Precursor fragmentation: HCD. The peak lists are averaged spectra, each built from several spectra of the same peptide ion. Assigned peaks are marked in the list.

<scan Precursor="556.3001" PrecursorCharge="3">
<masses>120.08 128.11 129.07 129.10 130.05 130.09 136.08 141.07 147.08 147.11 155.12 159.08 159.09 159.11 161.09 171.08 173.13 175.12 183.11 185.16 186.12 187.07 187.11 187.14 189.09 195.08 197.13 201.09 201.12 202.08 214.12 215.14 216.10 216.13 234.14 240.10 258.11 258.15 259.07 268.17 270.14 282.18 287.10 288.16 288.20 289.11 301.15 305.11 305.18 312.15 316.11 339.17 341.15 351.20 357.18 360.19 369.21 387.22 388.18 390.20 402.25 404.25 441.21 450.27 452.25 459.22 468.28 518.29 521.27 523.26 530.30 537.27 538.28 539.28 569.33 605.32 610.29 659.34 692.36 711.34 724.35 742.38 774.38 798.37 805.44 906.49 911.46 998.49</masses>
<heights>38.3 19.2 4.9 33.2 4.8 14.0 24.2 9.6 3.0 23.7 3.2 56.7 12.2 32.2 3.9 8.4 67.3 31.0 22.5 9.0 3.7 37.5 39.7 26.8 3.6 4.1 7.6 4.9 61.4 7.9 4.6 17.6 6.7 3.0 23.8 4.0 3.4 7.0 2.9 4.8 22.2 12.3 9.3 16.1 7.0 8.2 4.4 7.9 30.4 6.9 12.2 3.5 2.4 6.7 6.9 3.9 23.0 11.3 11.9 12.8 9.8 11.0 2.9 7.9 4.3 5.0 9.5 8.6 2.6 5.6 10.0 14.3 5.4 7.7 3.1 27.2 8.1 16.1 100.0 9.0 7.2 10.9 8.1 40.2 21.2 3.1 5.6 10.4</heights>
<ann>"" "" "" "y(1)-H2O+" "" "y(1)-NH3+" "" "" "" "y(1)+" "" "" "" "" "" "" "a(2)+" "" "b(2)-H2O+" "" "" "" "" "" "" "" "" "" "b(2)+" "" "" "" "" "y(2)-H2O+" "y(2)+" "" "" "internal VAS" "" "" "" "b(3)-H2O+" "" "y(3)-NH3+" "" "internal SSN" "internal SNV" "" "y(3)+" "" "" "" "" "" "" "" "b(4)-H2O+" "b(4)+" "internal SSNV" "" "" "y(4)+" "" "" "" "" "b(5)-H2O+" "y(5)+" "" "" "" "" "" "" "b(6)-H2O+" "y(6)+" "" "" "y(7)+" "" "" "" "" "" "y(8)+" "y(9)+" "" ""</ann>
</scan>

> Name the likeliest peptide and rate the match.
{"VTVSVTSSTISSNVASK": "99%"}

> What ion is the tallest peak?
The peak at m/z 692.36 is assigned to y(7)+, which represents the last 7 residues (SSNVASK), charge 1+.

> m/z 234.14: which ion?
For m/z 234.14, the assignment is y(2)+: the last 2 residues (SK), charge 1+.

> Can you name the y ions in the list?
y1, y2, y3, y4, y5, y6, y7, y8 and y9.

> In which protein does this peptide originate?
Keratin, type II cytoskeletal 2 epidermal (KRT2, P35908), residues 499 to 515.